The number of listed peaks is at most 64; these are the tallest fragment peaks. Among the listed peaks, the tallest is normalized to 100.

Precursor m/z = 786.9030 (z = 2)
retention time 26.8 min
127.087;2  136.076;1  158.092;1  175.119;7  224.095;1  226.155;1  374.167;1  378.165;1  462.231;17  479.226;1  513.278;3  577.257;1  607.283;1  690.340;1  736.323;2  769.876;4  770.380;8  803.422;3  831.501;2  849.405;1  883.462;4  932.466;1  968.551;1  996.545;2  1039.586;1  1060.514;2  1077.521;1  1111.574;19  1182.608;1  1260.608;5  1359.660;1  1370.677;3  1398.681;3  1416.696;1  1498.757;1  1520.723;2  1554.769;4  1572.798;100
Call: [Carbamidomethyl]-RVAEQELLDASER, probability 0.65
Fragment matches:
158.092 y1-NH3
175.119 y1
374.167 y3-NH3
462.231 y4
513.278 b4
577.257 y5
690.340 y6
770.380 b6
803.422 y7
883.462 b7
932.466 y8
968.551 a8
996.545 b8
1060.514 y9
1111.574 b9
1182.608 b10
1260.608 y11
1359.660 y12
1398.681 b12
1572.798 p

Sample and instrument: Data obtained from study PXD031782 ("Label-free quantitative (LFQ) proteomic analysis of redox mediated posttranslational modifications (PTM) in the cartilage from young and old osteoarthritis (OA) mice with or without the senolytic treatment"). Species: Mus musculus. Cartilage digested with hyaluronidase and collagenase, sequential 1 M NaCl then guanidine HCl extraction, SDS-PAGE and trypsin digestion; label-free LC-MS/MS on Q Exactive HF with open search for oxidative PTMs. Recorded for this sample: strain: C57BL/6; material: knee joint cartilage; health: osteoarthritis (anterior cruciate ligament transection). Digestion protease: trypsin. MS instrument: Q Exactive HF.